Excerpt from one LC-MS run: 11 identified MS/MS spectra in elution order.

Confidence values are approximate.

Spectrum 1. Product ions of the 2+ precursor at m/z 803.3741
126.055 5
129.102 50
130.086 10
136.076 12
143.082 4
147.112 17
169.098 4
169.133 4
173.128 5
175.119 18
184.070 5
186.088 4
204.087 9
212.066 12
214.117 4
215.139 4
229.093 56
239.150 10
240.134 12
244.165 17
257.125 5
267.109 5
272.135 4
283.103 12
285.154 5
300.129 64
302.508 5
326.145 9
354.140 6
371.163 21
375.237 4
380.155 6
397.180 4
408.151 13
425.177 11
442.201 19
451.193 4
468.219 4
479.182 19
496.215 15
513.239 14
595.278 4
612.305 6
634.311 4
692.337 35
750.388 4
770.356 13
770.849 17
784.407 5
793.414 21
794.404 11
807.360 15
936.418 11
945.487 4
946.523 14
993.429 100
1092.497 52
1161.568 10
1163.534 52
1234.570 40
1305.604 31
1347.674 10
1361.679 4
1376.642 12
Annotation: 143.082 -> internal AA | 175.119 -> y1 | 186.088 -> internal NA | 212.066 -> b2-NH3 | 214.117 -> internal AAA | 229.093 -> b2 | 257.125 -> internal NAA | 272.135 -> a3 | 283.103 -> b3-NH3 | 285.154 -> internal AAAA | 300.129 -> b3 | 354.140 -> b4-NH3 | 371.163 -> b4 | 375.237 -> y3 | 425.177 -> b5-NH3 | 442.201 -> b5 | 496.215 -> b6-NH3 | 513.239 -> b6 | 595.278 -> b7-NH3 | 612.305 -> b7 | 692.337 -> y6 | 807.360 -> y7 | 936.418 -> y8 | 993.429 -> y9 | 1092.497 -> y10 | 1163.534 -> y11 | 1234.570 -> y12 | 1305.604 -> y13 | 1376.642 -> y14
Matches:
#1 NNAAAAVGEDGMETVR as its M+1 isotope (confidence 99%)
Formula: C63H105N21O26S | Measured neutral mass: 1604.734 Da (M+1 peak) | Order taken from the database: G11-E13, T14-V15

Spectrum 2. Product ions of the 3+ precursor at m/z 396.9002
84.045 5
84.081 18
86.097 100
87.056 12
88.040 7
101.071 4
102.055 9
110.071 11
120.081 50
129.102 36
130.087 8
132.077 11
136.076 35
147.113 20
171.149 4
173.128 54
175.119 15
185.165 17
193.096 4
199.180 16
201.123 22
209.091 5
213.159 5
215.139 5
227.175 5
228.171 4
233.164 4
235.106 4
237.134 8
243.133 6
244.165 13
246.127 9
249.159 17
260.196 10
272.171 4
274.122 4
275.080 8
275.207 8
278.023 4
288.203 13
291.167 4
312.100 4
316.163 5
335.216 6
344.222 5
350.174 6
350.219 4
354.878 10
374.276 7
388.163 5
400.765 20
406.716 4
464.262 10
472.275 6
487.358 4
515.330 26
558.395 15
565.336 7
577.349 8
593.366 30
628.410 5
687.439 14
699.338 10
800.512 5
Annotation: 84.045 -> imm E-H2O | 84.081 -> imm K-NH3 | 86.097 -> imm L/I | 87.056 -> a1 | 102.055 -> imm E | 129.102 -> y1-H2O | 130.087 -> y1-NH3 | 147.113 -> y1 | 275.080 -> b2 | 275.207 -> y2 | 335.216 -> y6-H2O 2+ | 344.222 -> y6 2+ | 374.276 -> y3 | 388.163 -> b3 | 400.765 -> y7 2+ | 487.358 -> y4 | 558.395 -> y5 | 687.439 -> y6
Matches:
#1 NC(+57.02)LIEALVKK as its M+1 isotope (confidence 99%)
Formula: C52H94N14O15S | Measured neutral mass: 1187.679 Da (M+1 peak) | Order taken from the database: N1-C2

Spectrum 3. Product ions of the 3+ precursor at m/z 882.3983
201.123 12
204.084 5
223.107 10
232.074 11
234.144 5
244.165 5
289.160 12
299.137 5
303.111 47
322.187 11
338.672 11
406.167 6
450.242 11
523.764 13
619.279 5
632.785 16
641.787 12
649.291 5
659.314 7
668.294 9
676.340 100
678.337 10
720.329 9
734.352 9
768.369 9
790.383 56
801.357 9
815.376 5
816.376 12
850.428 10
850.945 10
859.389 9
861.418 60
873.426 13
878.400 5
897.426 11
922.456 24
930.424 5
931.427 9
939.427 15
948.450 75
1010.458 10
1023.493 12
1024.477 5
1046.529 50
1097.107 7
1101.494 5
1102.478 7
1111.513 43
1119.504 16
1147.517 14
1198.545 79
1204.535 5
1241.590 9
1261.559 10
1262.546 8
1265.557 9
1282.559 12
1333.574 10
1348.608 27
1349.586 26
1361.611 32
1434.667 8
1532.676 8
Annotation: 201.123 -> a2 | 322.187 -> y2 | 338.672 -> y5 2+ | 450.242 -> y3 | 632.785 -> b11-H2O 2+ | 641.787 -> b11 2+ | 659.314 -> y5-NH3 | 676.340 -> y5 | 790.383 -> y6 | 859.389 -> b7-H2O | 861.418 -> y7 | 930.424 -> b8-H2O | 931.427 -> b8-H2O isotope | 1101.494 -> b10-H2O | 1102.478 -> b10-NH3 | 1111.513 -> y9 | 1119.504 -> b10 | 1198.545 -> y10 | 1282.559 -> b11 | 1361.611 -> y11
Matches:
#1 EVKNDQYAGNYYSYSANPEQFR as its M+2 isotope (confidence 90%)
Formula: C117H163N31O40 | Measured neutral mass: 2644.173 Da (M+2 peak) | Order taken from the database: E1-N10, Y14-S15, P18-E19, F21-R22

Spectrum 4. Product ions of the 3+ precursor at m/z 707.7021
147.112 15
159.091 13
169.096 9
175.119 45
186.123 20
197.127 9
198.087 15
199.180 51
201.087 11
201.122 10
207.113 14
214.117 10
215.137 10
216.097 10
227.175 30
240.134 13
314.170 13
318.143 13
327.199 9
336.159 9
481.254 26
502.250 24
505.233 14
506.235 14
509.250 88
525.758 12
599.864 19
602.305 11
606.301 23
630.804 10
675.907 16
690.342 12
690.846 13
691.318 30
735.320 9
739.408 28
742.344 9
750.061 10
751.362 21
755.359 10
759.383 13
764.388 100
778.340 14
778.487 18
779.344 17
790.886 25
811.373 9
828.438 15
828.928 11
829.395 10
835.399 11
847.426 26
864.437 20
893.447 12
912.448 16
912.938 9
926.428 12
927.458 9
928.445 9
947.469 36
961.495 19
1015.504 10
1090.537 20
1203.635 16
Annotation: 147.112 -> y1 | 199.180 -> a2 | 227.175 -> b2 | 314.170 -> internal LAE | 502.250 -> y4 | 690.846 -> y11 2+ | 755.359 -> y12 2+ | 759.383 -> y6 | 790.886 -> y13 2+ | 847.426 -> y14 2+ | 947.469 -> y16 2+
Matches:
#1 LLAELAEYC(+57.02)GKIEKPEEK as its M+1 isotope (confidence 90%)
Formula: C94H154N22O31S | Measured neutral mass: 2120.084 Da (M+1 peak) | Order taken from the database: A3-E4, Y8-I12, E13-K14, P15-E17

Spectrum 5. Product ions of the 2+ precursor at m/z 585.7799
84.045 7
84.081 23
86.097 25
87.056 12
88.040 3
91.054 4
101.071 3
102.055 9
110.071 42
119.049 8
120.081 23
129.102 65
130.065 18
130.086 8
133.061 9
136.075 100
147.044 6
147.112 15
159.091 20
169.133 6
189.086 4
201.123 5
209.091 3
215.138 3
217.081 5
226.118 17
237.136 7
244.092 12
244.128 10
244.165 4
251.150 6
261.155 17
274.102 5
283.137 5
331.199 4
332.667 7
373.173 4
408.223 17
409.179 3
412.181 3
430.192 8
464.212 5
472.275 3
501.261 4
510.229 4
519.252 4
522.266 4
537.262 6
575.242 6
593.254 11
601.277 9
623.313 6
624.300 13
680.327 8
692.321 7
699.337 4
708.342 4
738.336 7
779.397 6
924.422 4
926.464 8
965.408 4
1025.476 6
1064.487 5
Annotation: 84.045 -> imm Q-NH3 | 84.081 -> imm K-NH3 | 88.040 -> a1 | 101.071 -> imm Q | 120.081 -> imm F | 129.102 -> y1-H2O | 130.086 -> y1-NH3 | 147.112 -> y1 | 244.092 -> b2 | 244.165 -> y2 | 331.199 -> y3 | 519.252 -> y9-NH3 2+ | 680.327 -> y6 | 779.397 -> y7 | 926.464 -> y8
Matches:
#1 DQFVSFDSPK as its M+1 isotope (confidence 85%)
Formula: C53H76N12O18 | Measured neutral mass: 1169.545 Da (M+1 peak) | Order taken from the database: D1-Q2, S5-D7

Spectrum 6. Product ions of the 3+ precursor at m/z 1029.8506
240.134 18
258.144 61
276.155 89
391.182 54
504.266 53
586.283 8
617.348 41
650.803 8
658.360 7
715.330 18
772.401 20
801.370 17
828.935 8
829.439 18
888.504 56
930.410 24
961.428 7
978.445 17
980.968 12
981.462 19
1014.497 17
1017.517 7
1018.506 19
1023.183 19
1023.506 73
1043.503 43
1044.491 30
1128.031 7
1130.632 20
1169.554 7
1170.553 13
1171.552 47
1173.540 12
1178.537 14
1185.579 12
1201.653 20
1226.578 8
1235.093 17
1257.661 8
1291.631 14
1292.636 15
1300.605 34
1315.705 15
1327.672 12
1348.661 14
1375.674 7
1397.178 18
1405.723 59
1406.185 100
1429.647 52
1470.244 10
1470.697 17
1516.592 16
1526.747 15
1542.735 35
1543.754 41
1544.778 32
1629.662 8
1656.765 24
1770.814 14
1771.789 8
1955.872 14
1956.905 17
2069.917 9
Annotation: 258.144 -> y2-H2O | 276.155 -> y2 | 391.182 -> y3 | 504.266 -> y4 | 586.283 -> b10 2+ | 617.348 -> y5 | 650.803 -> b11 2+ | 658.360 -> y12 2+ | 715.330 -> b12 2+ | 772.401 -> y14 2+ | 801.370 -> b7 | 828.935 -> y15 2+ | 829.439 -> y15 2+ isotope | 888.504 -> y8 | 930.410 -> b8 | 978.445 -> b17 2+ | 1023.183 -> parent-H2O 3+ | 1023.506 -> parent-NH3 3+ | 1043.503 -> b9 | 1128.031 -> b20 2+ | 1130.632 -> y10 | 1169.554 -> b21-H2O 2+ | 1171.552 -> b10 | 1178.537 -> b21 2+ | 1226.578 -> b22-NH3 2+ | 1235.093 -> b22 2+ | 1291.631 -> b23 2+ | 1300.605 -> b11 | 1315.705 -> y12 | 1397.178 -> b25-NH3 2+ | 1429.647 -> b12 | 1542.735 -> b13 | 1656.765 -> b14 | 1770.814 -> b15 | 1955.872 -> b17 | 2069.917 -> b18
Matches:
#1 VAETERDELQEELNNNANKGTILLDEK as its M+2 isotope (confidence 98%)
Formula: C128H213N37O51 | Measured neutral mass: 3086.530 Da (M+2 peak) | Order taken from the database: V1-D7, N16-A17, E26-K27

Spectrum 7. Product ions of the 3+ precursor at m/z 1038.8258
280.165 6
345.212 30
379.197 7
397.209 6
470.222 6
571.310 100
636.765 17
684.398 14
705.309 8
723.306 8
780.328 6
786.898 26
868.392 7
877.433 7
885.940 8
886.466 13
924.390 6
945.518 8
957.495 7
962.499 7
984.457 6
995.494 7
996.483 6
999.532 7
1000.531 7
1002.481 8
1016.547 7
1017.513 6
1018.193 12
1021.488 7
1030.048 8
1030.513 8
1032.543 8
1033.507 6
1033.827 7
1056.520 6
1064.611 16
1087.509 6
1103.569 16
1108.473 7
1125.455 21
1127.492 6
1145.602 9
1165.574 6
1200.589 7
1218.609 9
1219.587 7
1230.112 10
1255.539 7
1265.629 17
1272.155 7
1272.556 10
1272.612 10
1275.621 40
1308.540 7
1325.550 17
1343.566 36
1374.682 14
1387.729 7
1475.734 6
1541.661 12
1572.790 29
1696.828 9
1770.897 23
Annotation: 345.212 -> y3 | 397.209 -> internal PTPT | 470.222 -> internal PTVGD | 571.310 -> y5 | 684.398 -> y6 | 705.309 -> b8-H2O | 723.306 -> b8 | 780.328 -> b9 | 786.898 -> y15 2+ | 877.433 -> y17-NH3 2+ | 885.940 -> y17 2+ | 924.390 -> b11 | 945.518 -> y8 | 999.532 -> y9-NH3 | 1000.531 -> y9-NH3 isotope | 1016.547 -> y9 | 1103.569 -> y10 | 1125.455 -> b13 | 1200.589 -> y11-H2O | 1218.609 -> y11 | 1275.621 -> y12 | 1325.550 -> b15-H2O | 1343.566 -> b15 | 1374.682 -> y13 | 1475.734 -> y14 | 1541.661 -> b17 | 1572.790 -> y15 | 1770.897 -> y17
Matches:
#1 SPGFGGGYGSGSNFAPTPTVGDSANFIPEPTK as its M+1 isotope (confidence 99%)
Formula: C139H201N35O47 | Measured neutral mass: 3113.456 Da (M+1 peak) | Order taken from the database: S1-Y8, S10-G11, S12-N13, F14-A15, P16-T17, N25-F26, P28-E29, P30-K32

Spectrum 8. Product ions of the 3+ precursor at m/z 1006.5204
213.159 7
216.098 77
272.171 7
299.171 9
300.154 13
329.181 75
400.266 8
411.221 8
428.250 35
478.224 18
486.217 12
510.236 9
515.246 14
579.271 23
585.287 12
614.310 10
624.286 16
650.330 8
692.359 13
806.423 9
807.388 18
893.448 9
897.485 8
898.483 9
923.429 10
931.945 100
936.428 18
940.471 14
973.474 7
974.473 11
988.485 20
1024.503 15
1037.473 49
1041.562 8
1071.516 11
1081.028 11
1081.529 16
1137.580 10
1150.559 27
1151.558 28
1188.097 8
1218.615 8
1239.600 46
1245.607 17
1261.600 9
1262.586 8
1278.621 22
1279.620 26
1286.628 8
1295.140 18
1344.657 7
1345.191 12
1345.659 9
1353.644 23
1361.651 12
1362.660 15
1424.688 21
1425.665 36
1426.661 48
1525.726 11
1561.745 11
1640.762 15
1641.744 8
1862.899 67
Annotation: 213.159 -> internal LV | 216.098 -> b2 | 272.171 -> y2 | 299.171 -> internal LNA | 329.181 -> b3 | 411.221 -> b4-NH3 | 428.250 -> b4 | 624.286 -> internal PGFHAN | 931.945 -> y17 2+ | 940.471 -> y8 | 988.485 -> y18 2+ | 1041.562 -> b10 | 1071.516 -> y9 | 1081.028 -> y20 2+ | 1081.529 -> y20 2+ isotope | 1137.580 -> y21 2+ | 1188.097 -> y22 2+ | 1239.600 -> y11 | 1245.607 -> y23 2+ | 1286.628 -> y24-NH3 2+ | 1295.140 -> y24 2+ | 1344.657 -> y25 2+ | 1353.644 -> y12 | 1424.688 -> y13 | 1561.745 -> y14 | 1862.899 -> y17
Matches:
#1 SQLVVDTLNAIPGFHANPAMGAMYVFPR as its M+1 isotope (confidence 90%)
Formula: C137H210N36O37S2 | Measured neutral mass: 3016.539 Da (M+1 peak) | Order taken from the database: S1-Q2, N9-A10, P12-F14, P18-A19, G21-F26, P27-R28

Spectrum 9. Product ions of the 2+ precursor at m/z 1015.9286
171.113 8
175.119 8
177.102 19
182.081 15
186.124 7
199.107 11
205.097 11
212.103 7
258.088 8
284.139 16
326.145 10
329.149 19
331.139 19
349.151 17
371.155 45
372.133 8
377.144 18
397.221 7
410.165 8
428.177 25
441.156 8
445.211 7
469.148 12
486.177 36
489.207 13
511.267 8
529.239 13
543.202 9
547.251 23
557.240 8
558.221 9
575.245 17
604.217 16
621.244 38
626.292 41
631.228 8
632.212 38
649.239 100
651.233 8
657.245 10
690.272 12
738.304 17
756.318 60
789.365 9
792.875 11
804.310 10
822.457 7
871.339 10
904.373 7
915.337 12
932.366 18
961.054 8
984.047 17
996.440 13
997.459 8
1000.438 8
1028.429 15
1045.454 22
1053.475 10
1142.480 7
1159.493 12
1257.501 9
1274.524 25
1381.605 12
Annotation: 171.113 -> internal PT-CO | 177.102 -> internal GF-CO | 182.081 -> y1 | 199.107 -> internal PT | 205.097 -> internal GF | 212.103 -> internal PN | 258.088 -> b2 | 284.139 -> internal PW | 326.145 -> internal PNN | 329.149 -> y2 | 371.155 -> internal DPTG | 372.133 -> b3 | 377.144 -> internal GDGF | 397.221 -> internal PWI | 428.177 -> internal NDPT | 469.148 -> b4-NH3 | 486.177 -> b4 | 489.207 -> internal PNNY | 511.267 -> internal PWIN | 529.239 -> internal WIND | 558.221 -> y5 | 575.245 -> internal PTGDGF | 621.244 -> a5 | 626.292 -> internal PWIND | 631.228 -> b5-H2O | 632.212 -> b5-NH3 | 649.239 -> b5 | 738.304 -> y7-H2O | 756.318 -> y7 | 871.339 -> y8 | 904.373 -> a7 | 915.337 -> b7-NH3 | 932.366 -> b7 | 1028.429 -> b8-NH3 | 1045.454 -> b8 | 1142.480 -> b9-NH3 | 1159.493 -> b9 | 1257.501 -> b10-NH3 | 1274.524 -> b10 | 1381.605 -> y12
Matches:
#1 C(+57.02)PNNYPWINDPTGDGFY as its M+1 isotope (confidence 99%)
Formula: C92H120N22O29S | Measured neutral mass: 2029.843 Da (M+1 peak) | Order taken from the database: C1-P2, P6-W7, P11-T12, G13-G15

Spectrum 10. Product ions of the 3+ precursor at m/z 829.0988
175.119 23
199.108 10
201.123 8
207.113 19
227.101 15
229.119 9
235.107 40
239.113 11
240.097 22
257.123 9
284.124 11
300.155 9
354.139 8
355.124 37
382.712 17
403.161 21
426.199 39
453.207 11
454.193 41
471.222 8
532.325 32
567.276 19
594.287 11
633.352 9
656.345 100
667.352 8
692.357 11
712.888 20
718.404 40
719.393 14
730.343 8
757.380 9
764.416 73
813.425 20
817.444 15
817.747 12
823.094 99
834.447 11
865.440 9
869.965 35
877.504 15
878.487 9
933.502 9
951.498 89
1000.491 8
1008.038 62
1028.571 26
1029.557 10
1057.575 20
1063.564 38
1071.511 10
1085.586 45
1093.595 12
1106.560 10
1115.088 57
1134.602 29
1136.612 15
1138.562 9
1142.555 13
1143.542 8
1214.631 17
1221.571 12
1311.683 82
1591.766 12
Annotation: 175.119 -> y1 | 239.113 -> b2-H2O | 240.097 -> b2-NH3 | 257.123 -> b2 | 300.155 -> internal GEL | 354.139 -> b3-H2O | 355.124 -> b3-NH3 | 382.712 -> y6 2+ | 453.207 -> b4-H2O | 454.193 -> b4-NH3 | 471.222 -> b4 | 567.276 -> b5-NH3 | 730.343 -> b6-NH3 | 764.416 -> y6 | 813.425 -> y14 2+ | 823.094 -> parent-H2O 3+ | 869.965 -> y15 2+ | 877.504 -> y7 | 951.498 -> y16 2+ | 1008.038 -> y17 2+ | 1057.575 -> y18 2+ | 1063.564 -> y9 | 1106.560 -> b9-H2O | 1115.088 -> y19 2+ | 1134.602 -> y10 | 1221.571 -> b10-NH3 | 1591.766 -> b14-NH3
Matches:
#1 QQDVIYLLENIAGELPNQHLR and a sodium ion in place of a proton (+21.982 Da), position not fixed by the fragments (confidence 90%)
Measured neutral mass: 2484.275 Da

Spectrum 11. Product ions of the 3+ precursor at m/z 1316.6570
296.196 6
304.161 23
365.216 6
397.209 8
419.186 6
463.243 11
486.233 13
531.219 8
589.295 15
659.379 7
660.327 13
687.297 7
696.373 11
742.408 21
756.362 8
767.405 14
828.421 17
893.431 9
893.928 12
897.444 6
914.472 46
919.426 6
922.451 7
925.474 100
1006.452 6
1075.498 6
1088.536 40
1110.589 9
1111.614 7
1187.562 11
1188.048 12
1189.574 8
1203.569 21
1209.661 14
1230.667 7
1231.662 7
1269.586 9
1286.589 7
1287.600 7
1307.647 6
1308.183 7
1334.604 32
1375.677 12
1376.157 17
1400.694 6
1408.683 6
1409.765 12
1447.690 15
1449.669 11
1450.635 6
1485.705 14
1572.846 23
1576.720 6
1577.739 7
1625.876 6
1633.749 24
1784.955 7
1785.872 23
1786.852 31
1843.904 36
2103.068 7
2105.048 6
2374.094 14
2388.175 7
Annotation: 296.196 -> internal PVV | 304.161 -> y2 | 397.209 -> internal DPIA | 419.186 -> y3 | 463.243 -> y9 2+ | 486.233 -> b5 | 531.219 -> internal PDGNF | 589.295 -> y5 | 659.379 -> internal PVVSLY | 660.327 -> y6 | 696.373 -> b7 | 767.405 -> b8 | 828.421 -> y8 | 897.444 -> b9-NH3 | 914.472 -> b9 | 922.451 -> y17 2+ | 925.474 -> y9 | 1088.536 -> y10 | 1110.589 -> b11 | 1187.562 -> y22 2+ | 1203.569 -> y11 | 1209.661 -> b12 | 1334.604 -> y12 | 1409.765 -> b14 | 1447.690 -> y13 | 1572.846 -> b15 | 1576.720 -> y14 | 1633.749 -> y15 | 1784.955 -> b17 | 1843.904 -> y17 | 2103.068 -> b20 | 2374.094 -> y22
Matches:
#1 GANKDPIAFPVVSLYPDGNFPIGEIMDYPPAAGIDER as its M+2 isotope (confidence 95%)
Formula: C180H269N43O55S | Measured neutral mass: 3946.949 Da (M+2 peak) | Order taken from the database: G1-D5, P6-I7, P10-V11, S13-L14, P16-D17, G18-F20, P21-I22, P30-A31, G33-I34, E36-R37

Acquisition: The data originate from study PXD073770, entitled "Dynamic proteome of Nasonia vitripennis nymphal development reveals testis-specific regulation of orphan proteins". The analysed material came from Nasonia vitripennis. Digest: trypsin. Acquisition instrument: Q Exactive HF.